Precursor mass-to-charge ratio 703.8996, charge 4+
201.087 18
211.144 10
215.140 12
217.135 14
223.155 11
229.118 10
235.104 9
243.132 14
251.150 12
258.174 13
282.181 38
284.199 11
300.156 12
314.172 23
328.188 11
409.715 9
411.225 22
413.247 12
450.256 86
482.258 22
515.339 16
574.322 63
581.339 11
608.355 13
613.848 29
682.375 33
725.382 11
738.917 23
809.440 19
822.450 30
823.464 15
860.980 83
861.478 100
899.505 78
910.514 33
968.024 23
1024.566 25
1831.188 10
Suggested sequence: LAPAIEAVLDVPFLHIVDPTADALRR (90%)
PTMs: none
Precursor mass error: +1.6 ppm
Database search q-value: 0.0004
From protein: Aspartate racemase (Rmet_4003, Q1LG55)
Residues: 89-114
Measured neutral mass: 2811.569 Da
Peak assignments: 201.09 internal EA; 215.14 internal IE-CO; 223.16 internal LH-CO; 229.12 internal LD; 243.13 internal IE; 251.15 internal LH; 258.17 y4++; 282.18 b3; 284.20 internal AVL; 300.16 internal EAV; 314.17 internal AIE; 328.19 internal VLD; 411.23 internal PAIE; 450.26 y8++; 482.26 internal PAIEA; 515.34 y4; 574.32 y15+++; 608.36 internal PFLHI; 613.85 y11++; 682.38 y12++; 738.92 y13++; 860.98 y15++; 861.48 y15++ M+1; 899.51 y8; 910.51 y16++; 968.02 y17++; 1024.57 y18++

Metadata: Sample: Cupriavidus metallidurans CH34. Conditions of this sample: medium: Tris-buffered mineral salt medium with sodium gluconate. Peptides were generated by digestion with trypsin. MS instrument: Orbitrap Exploris 480 | fragmentation: HCD.